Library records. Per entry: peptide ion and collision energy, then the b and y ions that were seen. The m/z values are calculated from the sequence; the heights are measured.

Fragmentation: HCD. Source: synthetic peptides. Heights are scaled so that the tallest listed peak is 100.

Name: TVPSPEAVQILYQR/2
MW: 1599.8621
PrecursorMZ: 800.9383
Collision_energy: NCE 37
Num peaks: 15
175.119 24 y(1)
201.123 18 b(2)
303.178 12 y(2)
466.241 38 y(3)
579.325 52 y(4)
608.838 37 y(10)++
652.354 4 y(11)++
692.409 51 y(5)
820.468 100 y(6)
919.536 61 y(7)
990.573 90 y(8)
1119.616 40 y(9)
1216.668 77 y(10)
1303.700 27 y(11)
1400.753 42 y(12)

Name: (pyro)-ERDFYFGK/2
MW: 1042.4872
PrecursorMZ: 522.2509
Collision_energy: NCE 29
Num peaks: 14
147.113 42 y(1)
204.134 100 y(2)
268.140 8 b(2)
347.153 1 b(5)++
351.203 39 y(3)
383.167 15 b(3)
449.198 1 b(7)++
514.266 9 y(4)
530.236 18 b(4)
661.334 6 y(5)
693.299 53 b(5)
776.361 4 y(6)
840.367 44 b(6)
897.389 36 b(7)

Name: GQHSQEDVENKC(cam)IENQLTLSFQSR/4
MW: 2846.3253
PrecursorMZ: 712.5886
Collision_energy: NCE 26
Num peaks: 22
175.119 7 y(1)
390.210 7 y(3)
441.191 7 b(8)++
537.278 29 y(4)
538.237 5 b(5)
590.257 17 b(15)+++
624.310 81 y(5)
632.943 41 b(16)+++
670.638 16 b(17)+++
704.320 38 b(18)+++
706.797 8 b(12)++
737.394 64 y(6)
763.339 27 b(13)++
782.306 9 b(7)
827.860 48 b(14)++
838.442 100 y(7)
881.375 9 b(8)
884.881 29 b(15)++
948.911 62 b(16)++
951.526 19 y(8)
1005.453 19 b(17)++
1055.977 7 b(18)++

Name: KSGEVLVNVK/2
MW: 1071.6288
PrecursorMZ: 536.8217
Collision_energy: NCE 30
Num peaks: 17
147.113 28 y(1)
216.134 11 b(2)
246.181 15 y(2)
360.224 22 y(3)
402.198 5 b(4)
414.235 7 b(8)++
459.293 15 y(4)
501.267 8 b(5)
572.377 18 y(5)
614.351 14 b(6)
671.445 15 y(6)
713.419 15 b(7)
800.488 4 y(7)
827.462 28 b(8)
857.509 40 y(8)
926.531 25 b(9)
944.541 100 y(9)

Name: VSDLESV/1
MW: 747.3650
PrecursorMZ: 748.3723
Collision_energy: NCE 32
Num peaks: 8
118.086 19 y(1)
187.108 10 b(2)
205.118 46 y(2)
302.135 100 b(3)
334.161 19 y(3)
415.219 35 b(4)
544.261 18 b(5)
631.293 6 b(6)

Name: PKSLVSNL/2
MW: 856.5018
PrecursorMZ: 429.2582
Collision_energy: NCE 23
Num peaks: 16
132.102 65 y(1)
226.155 28 b(2)
246.145 50 y(2)
263.173 2 b(5)++
306.689 2 b(6)++
313.187 7 b(3)
333.177 56 y(3)
363.711 44 b(7)++
426.271 21 b(4)
432.245 14 y(4)
525.340 100 b(5)
545.329 1 y(5)
612.372 53 b(6)
632.361 8 y(6)
726.414 97 b(7)
760.456 18 y(7)

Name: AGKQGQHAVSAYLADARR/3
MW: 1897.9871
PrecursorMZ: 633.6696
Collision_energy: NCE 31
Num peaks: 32
129.066 4 b(2)
175.119 18 y(1)
201.632 25 y(3)++
257.161 16 b(3)
385.219 20 b(4)
389.701 4 b(8)++
402.257 11 y(3)
439.236 2 b(9)++
442.241 4 b(5)
482.752 4 b(10)++
511.773 5 y(9)++
517.284 4 y(4)
518.270 5 b(11)++
561.307 7 y(10)++
570.299 5 b(6)
588.321 5 y(5)
596.825 20 y(11)++
599.802 5 b(12)++
656.344 4 b(13)++
665.355 39 y(12)++
701.405 2 y(6)
707.358 5 b(7)
729.384 11 y(13)++
749.376 7 b(15)++
757.895 100 y(14)++
778.395 4 b(8)
821.924 62 y(15)++
862.945 5 b(17)++
864.469 4 y(7)
877.464 2 b(9)
914.482 2 y(17)++
1497.745 4 b(15)

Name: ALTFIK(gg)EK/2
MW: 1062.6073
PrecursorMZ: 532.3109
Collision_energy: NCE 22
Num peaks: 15
147.113 6 y(1)
185.128 47 b(2)
276.155 5 y(2)
286.176 26 b(3)
389.727 2 y(5)++
433.245 10 b(4)
440.250 67 y(6)++
496.792 8 y(7)++
518.293 26 y(3)
546.329 6 b(5)
631.377 32 y(4)
778.446 46 y(5)
788.466 3 b(6)
879.493 100 y(6)
917.509 4 b(7)

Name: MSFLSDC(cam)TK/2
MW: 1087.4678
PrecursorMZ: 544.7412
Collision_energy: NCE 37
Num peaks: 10
147.113 13 y(1)
219.080 30 b(2)
248.160 24 y(2)
366.148 8 b(3)
408.191 59 y(3)
523.218 27 y(4)
610.250 100 y(5)
723.334 52 y(6)
870.403 24 y(7)
957.435 25 y(8)